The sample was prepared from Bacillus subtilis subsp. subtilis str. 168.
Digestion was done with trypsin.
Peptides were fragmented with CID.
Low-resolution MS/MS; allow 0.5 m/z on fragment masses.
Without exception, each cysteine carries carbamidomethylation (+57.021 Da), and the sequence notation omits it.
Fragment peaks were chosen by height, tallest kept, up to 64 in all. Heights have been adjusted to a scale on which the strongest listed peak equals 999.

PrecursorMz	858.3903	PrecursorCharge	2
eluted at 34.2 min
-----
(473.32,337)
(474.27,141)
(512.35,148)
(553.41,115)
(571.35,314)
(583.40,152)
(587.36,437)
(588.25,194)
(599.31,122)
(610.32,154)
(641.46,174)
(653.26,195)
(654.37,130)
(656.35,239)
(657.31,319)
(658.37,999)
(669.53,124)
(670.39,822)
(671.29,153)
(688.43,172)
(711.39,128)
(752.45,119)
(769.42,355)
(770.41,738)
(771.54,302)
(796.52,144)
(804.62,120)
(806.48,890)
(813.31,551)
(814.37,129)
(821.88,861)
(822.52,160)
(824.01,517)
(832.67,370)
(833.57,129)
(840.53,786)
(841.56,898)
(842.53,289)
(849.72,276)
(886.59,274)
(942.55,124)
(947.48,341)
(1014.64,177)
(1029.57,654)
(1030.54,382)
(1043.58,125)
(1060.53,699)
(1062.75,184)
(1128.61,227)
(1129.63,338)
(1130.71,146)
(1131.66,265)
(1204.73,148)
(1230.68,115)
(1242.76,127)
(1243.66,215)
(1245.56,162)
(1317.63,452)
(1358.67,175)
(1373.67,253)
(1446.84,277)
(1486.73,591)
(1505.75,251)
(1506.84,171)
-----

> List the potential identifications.
#1 PLFDDVSENGASSSYK (0.99)

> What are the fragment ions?
571.35 (y5); 813.31 (y8); 942.55 (y9); 1029.57 (y10); 1128.61 (y11); 1243.66 (y12); 1358.67 (y13); 1505.75 (y14); 473.32 (b4); 553.41 (y5-18); 669.53 (b6-18); 849.72 (p-18^2); 474.27 (b4 iso1); 814.37 (y8 iso1); 1030.54 (y10 iso1); 1506.84 (y14 iso1)

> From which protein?
Cell wall-associated protease (wprA, P54423), residues 243 to 258.